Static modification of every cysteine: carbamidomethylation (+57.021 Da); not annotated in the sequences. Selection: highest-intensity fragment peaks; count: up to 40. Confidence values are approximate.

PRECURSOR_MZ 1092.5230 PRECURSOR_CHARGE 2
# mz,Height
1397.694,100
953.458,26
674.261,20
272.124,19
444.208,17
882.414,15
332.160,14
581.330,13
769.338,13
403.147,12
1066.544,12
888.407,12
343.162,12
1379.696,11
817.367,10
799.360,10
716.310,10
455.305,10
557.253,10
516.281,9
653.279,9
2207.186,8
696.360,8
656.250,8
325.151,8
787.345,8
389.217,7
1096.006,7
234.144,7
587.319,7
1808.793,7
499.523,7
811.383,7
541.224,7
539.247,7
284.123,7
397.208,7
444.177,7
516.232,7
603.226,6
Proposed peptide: AAEATDDIPYAIAADDAIYSK
Estimated probability: 99%
PTMs: none; Chemical formula: C96H146N22O36; Calculated mass: 2183.0270 Da; Matched intensity: 72%; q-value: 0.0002; Species: Sparus aurata; Measured neutral mass: 2183.031 Da; Order not shown by the fragments: A1-E3, P9-A11, A17-I18, S20-K21
Peak assignments:
y2: 234.144
y3: 397.208
y5: 581.330
y6: 696.360
y7: 811.383
y8: 882.414
y9: 953.458
y10: 1066.544
y13: 1397.694
b3: 272.124
b4: 343.162
b5: 444.208
b7: 674.261
b8: 787.345
y13-H2O: 1379.696
b4-H2O: 325.151
b6-H2O: 541.224
b7-H2O: 656.250
b8-H2O: 769.338
internal PYA: 332.160
internal ATDD: 403.147
internal PYAIA: 516.281
internal PYAIAA: 587.319

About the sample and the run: Derived from Sparus aurata. Sample conditions: material: skin mucus; treatment: hypoxia. Protease for the digest: trypsin. Instrument used: Q Exactive.